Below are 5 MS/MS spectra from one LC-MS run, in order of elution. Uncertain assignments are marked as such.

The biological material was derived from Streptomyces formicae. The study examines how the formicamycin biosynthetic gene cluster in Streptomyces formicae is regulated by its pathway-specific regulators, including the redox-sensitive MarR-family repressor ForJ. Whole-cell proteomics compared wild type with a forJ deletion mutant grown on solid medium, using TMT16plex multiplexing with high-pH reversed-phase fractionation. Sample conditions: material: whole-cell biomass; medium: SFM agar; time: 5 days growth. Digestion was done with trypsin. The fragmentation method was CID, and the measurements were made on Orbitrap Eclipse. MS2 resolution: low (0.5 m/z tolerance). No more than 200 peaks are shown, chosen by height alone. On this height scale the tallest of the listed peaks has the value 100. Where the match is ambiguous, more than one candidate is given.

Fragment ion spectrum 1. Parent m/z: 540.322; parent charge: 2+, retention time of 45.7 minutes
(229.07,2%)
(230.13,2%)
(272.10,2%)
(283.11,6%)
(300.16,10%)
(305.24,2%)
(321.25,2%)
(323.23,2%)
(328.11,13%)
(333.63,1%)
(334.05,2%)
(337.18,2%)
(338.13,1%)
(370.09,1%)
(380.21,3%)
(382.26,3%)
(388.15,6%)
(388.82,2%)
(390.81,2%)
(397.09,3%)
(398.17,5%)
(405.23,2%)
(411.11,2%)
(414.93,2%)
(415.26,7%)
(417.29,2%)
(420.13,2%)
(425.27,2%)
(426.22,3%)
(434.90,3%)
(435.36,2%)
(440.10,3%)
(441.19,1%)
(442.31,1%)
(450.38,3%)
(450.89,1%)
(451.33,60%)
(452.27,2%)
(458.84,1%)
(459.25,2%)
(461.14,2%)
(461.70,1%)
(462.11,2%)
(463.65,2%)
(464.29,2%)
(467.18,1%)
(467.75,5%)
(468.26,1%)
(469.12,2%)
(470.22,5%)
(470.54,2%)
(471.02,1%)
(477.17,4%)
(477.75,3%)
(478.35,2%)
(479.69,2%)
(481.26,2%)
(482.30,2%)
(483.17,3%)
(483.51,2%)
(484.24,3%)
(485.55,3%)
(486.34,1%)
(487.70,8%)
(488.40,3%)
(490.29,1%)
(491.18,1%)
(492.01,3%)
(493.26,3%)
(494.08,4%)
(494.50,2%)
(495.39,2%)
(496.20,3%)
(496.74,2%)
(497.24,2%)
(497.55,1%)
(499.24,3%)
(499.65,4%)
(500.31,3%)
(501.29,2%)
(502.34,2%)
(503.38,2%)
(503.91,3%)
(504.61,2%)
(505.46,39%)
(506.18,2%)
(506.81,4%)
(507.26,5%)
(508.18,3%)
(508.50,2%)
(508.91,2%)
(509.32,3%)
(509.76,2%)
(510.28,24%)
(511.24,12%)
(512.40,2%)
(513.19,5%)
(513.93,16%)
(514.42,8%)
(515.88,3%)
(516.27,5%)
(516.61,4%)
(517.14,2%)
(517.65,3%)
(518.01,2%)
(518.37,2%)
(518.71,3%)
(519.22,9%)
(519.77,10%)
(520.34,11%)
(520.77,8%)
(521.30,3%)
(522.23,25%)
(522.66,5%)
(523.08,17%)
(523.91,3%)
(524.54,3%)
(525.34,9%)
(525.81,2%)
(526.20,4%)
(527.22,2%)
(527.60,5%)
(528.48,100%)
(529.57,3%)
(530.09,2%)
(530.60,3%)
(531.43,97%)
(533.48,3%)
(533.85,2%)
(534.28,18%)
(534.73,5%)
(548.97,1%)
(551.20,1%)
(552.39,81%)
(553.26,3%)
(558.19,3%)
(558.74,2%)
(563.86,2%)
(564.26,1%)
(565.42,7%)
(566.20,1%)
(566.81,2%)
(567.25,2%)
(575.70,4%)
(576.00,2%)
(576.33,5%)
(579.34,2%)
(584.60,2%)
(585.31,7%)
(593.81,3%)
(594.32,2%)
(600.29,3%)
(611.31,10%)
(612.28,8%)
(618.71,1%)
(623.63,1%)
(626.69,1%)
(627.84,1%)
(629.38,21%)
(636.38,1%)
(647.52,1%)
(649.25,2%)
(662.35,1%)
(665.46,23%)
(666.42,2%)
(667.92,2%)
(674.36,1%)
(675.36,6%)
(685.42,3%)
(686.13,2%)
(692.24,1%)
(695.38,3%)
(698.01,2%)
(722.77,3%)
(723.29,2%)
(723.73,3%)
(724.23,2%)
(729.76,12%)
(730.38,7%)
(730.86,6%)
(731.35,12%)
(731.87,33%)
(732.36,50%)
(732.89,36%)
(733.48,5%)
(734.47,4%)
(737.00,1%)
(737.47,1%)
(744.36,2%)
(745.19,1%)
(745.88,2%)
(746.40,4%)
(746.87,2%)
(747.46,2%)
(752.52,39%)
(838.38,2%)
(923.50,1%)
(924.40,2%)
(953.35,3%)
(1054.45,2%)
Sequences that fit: not identified
Precursor neutral mass: 1078.629 Da

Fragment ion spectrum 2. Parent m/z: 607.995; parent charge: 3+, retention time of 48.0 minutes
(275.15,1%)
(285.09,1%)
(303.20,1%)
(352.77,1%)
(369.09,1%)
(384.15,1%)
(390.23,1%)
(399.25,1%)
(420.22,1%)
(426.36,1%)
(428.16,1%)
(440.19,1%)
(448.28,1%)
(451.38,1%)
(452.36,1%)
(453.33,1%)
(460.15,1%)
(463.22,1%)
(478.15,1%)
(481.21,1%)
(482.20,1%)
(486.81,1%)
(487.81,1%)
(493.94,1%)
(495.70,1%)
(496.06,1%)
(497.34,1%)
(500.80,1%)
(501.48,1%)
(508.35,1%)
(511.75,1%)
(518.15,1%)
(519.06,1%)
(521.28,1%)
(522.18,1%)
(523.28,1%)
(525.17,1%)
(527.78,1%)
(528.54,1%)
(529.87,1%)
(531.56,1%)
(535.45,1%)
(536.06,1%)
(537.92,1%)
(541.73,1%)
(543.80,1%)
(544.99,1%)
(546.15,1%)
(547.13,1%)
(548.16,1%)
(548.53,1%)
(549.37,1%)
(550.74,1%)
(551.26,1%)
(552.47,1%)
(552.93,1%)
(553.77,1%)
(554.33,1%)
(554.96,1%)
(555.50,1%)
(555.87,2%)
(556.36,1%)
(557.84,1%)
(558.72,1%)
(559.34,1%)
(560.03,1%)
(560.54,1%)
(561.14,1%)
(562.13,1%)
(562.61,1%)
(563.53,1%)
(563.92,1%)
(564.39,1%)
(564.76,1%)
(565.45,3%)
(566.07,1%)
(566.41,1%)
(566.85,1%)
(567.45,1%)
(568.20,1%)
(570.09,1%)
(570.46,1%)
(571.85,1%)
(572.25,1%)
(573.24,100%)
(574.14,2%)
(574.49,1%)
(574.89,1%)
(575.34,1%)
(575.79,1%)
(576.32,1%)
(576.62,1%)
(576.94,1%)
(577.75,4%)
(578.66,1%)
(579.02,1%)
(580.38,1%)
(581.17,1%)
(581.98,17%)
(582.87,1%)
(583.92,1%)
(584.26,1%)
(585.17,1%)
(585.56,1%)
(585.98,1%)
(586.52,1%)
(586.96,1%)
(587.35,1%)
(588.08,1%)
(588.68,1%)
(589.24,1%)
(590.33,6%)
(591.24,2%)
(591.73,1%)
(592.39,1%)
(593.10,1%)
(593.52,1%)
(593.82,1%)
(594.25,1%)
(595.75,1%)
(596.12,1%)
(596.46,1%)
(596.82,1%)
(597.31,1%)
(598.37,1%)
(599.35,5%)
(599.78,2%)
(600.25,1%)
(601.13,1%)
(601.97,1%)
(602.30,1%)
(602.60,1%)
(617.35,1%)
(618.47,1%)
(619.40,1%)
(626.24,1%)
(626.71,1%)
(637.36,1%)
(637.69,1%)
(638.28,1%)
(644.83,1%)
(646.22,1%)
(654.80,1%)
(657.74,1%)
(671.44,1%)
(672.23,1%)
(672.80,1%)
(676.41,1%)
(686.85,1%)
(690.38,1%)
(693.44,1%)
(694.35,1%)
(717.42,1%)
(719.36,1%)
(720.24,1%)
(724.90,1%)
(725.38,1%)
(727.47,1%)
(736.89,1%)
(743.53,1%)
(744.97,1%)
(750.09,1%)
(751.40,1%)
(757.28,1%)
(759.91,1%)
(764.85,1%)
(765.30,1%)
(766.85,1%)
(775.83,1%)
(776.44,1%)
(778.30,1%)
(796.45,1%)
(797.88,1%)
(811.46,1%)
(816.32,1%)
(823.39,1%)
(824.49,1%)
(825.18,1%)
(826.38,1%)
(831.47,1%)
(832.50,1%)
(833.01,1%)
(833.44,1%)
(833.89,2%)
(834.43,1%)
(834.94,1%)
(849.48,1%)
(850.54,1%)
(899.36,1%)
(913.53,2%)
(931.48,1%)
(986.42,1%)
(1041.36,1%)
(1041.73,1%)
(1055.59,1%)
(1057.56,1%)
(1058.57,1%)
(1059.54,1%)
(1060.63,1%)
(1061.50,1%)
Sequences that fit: unassigned
Precursor neutral mass: 1820.963 Da

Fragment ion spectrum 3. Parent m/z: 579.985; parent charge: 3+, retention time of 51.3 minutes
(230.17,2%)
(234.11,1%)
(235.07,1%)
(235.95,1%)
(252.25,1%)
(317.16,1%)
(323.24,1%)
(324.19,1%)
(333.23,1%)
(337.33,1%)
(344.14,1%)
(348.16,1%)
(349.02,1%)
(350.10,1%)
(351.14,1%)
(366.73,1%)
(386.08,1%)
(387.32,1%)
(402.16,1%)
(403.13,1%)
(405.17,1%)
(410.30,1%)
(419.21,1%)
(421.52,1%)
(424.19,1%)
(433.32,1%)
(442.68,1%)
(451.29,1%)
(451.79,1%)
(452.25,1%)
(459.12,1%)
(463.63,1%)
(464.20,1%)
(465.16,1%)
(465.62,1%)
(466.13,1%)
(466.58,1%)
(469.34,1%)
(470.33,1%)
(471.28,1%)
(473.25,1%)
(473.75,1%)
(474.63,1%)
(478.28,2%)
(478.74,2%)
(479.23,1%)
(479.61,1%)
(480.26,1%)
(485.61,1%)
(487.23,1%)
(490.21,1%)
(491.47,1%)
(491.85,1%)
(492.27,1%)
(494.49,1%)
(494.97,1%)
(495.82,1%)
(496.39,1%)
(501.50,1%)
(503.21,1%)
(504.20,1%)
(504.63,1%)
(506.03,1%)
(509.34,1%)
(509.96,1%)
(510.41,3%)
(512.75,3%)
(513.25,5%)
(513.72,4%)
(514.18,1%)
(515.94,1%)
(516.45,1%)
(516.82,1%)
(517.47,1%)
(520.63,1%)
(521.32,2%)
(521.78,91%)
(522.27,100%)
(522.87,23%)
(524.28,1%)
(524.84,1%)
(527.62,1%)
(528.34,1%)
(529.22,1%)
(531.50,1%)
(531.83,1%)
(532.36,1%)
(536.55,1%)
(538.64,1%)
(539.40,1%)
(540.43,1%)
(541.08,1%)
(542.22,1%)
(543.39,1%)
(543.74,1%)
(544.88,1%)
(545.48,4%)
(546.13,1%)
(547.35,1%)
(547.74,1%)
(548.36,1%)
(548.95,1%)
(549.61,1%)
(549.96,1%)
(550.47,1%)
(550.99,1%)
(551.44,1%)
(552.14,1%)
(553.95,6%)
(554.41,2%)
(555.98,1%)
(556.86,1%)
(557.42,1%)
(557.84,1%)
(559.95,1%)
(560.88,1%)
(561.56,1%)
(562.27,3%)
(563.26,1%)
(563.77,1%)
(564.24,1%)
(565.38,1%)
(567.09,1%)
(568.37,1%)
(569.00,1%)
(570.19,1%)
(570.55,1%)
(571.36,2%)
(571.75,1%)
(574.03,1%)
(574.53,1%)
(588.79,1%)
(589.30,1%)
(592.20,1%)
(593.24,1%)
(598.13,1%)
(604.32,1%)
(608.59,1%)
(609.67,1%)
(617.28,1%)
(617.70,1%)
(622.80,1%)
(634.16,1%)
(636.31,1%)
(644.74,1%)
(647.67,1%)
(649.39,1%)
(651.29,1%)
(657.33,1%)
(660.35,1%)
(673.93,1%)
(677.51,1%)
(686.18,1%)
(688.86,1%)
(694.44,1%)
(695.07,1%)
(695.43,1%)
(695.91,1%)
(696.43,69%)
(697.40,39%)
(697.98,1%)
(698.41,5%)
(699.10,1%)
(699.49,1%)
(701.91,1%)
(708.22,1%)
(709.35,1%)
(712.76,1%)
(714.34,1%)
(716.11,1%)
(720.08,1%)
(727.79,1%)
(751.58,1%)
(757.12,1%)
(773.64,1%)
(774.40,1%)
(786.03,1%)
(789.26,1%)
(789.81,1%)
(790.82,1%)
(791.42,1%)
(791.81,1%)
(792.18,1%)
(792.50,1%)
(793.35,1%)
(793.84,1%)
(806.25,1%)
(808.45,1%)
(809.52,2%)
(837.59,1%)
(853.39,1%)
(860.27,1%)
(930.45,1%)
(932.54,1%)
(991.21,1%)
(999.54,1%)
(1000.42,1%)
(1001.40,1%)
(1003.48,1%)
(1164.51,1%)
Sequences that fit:
* [TMTpro]-YLDPHNDQK[TMTpro] (prob. 75%)
Precursor neutral mass: 1736.933 Da
Explained peaks: 522.27 -> y6^2+, 696.43 -> b3, 562.27 -> y2-17, 512.75 -> y6-18^2+, 563.26 -> y2-17 isotope, 697.40 -> b3 isotope

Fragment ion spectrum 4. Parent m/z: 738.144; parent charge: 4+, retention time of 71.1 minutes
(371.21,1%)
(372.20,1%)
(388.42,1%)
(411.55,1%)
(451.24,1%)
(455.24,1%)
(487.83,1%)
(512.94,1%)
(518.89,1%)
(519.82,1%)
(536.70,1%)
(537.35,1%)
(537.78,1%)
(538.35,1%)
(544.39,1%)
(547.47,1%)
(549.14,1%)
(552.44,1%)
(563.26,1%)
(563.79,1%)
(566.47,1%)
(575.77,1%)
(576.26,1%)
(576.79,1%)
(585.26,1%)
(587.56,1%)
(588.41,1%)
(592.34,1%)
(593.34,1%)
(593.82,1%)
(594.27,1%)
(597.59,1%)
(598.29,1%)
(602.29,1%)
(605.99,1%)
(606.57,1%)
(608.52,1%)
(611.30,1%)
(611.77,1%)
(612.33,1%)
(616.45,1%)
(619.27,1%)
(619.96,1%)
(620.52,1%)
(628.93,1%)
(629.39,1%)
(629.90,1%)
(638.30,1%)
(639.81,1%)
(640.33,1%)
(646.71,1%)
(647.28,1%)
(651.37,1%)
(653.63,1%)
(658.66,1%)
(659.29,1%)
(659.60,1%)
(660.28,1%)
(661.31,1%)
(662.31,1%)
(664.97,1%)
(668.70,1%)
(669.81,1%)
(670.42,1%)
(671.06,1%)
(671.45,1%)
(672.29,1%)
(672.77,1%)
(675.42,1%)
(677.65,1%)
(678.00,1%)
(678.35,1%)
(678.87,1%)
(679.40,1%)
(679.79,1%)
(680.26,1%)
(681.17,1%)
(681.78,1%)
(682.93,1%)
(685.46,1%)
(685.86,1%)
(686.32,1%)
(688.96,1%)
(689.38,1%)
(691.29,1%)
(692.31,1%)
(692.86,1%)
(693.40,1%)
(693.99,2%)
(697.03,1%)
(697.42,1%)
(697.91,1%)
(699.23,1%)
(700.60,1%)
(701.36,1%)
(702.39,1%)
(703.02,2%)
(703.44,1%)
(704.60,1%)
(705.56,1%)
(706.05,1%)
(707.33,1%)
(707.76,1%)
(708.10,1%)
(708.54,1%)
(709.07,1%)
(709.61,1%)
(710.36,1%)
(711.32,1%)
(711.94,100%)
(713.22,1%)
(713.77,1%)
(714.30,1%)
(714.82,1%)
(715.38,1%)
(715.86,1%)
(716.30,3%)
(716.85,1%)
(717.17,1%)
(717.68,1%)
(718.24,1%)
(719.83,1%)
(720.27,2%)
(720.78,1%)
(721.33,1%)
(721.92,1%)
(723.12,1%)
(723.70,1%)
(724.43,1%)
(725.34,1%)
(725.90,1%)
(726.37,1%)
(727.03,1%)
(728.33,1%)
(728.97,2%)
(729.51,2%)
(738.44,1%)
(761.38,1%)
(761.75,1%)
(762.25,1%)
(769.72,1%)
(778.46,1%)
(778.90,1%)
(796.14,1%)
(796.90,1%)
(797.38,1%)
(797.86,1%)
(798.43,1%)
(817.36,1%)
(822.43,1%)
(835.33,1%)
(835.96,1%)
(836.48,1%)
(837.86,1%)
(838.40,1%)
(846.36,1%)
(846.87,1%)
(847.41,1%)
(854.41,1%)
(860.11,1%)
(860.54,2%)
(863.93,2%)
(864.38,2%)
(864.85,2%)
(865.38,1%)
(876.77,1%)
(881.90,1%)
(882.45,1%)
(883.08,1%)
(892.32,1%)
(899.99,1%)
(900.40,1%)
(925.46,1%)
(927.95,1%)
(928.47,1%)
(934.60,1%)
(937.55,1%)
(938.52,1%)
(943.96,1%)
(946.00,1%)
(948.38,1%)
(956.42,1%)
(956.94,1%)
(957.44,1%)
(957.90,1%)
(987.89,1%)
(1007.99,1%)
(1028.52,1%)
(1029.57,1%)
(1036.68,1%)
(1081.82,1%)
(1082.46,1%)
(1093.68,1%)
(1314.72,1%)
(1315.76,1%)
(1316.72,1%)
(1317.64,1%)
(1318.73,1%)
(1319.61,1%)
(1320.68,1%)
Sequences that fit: no confident match
Precursor neutral mass: 2948.547 Da

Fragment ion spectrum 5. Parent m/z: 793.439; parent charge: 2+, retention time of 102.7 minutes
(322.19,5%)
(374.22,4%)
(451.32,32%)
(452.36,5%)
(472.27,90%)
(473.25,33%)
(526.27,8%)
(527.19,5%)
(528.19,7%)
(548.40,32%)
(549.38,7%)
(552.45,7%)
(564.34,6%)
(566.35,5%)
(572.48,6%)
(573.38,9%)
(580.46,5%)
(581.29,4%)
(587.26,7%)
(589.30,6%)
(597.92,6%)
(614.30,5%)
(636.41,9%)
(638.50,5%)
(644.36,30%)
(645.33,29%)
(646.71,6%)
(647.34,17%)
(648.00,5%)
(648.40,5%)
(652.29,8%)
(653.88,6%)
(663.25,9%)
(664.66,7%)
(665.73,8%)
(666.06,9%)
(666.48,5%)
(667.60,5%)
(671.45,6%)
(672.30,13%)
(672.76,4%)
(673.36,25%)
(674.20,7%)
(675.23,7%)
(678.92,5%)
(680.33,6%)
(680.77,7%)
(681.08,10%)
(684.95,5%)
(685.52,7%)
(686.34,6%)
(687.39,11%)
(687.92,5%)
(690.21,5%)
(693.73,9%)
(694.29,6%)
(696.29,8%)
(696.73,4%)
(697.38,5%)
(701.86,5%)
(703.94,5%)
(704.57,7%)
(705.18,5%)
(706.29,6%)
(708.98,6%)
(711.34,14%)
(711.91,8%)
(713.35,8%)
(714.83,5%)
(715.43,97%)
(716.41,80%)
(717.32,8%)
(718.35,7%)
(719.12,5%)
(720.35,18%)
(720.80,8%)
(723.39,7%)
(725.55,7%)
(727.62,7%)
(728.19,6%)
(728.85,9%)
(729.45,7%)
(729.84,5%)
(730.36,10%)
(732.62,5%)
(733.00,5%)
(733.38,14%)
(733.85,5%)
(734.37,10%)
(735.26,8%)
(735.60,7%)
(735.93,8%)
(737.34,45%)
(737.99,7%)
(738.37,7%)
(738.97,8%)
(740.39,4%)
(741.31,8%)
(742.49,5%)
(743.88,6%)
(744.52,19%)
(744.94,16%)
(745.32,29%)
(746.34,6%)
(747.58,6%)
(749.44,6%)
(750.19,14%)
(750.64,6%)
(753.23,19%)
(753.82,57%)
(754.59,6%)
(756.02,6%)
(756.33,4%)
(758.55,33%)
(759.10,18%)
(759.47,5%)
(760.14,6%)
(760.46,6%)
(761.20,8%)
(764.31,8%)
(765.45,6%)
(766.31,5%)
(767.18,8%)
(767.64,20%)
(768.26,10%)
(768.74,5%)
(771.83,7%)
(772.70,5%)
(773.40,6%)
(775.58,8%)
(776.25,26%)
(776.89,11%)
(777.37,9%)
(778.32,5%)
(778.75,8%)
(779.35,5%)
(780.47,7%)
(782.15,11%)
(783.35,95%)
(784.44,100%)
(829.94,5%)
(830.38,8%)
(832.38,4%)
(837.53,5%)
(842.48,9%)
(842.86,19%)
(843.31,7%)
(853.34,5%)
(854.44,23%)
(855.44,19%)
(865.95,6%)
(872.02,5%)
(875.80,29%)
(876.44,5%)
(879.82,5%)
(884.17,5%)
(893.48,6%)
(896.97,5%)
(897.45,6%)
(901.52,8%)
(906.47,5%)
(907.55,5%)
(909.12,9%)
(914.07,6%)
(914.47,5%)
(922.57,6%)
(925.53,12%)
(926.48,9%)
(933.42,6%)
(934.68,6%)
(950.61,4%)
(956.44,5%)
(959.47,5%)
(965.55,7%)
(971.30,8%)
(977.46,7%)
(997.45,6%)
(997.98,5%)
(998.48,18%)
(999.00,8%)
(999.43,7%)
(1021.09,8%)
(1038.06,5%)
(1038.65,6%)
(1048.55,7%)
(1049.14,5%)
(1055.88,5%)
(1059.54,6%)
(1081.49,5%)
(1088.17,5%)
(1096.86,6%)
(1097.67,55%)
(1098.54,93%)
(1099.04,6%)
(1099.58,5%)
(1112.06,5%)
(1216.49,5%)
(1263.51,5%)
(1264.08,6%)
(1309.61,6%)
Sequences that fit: unassigned
Precursor neutral mass: 1584.863 Da